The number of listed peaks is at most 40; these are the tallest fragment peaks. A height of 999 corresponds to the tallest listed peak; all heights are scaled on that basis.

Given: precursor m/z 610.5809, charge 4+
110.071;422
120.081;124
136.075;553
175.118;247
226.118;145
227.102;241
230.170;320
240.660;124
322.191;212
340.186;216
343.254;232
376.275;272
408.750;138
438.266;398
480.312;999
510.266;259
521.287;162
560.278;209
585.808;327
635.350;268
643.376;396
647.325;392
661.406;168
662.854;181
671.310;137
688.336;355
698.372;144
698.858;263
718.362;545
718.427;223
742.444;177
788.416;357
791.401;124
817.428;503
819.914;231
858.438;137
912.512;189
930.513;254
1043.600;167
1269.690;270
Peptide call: (+229.16)-IHYVGQNEPELLVAHAYTR (prob. 99%)
PTMs: a TMT 6/10/11-plex tag on the N-terminus | Calculated mass: 2438.2909 Da | Error: +1.5 ppm | Explained intensity: 70% | Protein match: heme oxygenase (biliverdin-producing) (HMOX2, A0ABI7WGS2) | Organism: Felis catus | Order not shown by the fragments: G5-N7, P9-E10, A16-T18
Peaks accounted for:
imm. H	110.071
imm. Y	136.075
y1	175.118
EP internal	227.102
tag ion	230.170
b2^2	240.660
b3^2	322.191
PEL internal	340.186
b1	343.254
b2	480.312
y4	510.266
b7^2	521.287
b8^2	585.808
y11^2	635.350
b3	643.376
y5	647.325
b10^2	698.858
y6	718.362
b4	742.444
y7	817.428
y8-18	912.512
y8	930.513
y9	1043.600
y11	1269.690

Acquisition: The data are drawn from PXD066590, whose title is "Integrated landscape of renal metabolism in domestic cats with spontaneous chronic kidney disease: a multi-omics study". The sample derives from Felis catus. Experimental condition: material: kidney cortex. enzyme=trypsin. Recorded on Orbitrap Fusion Lumos.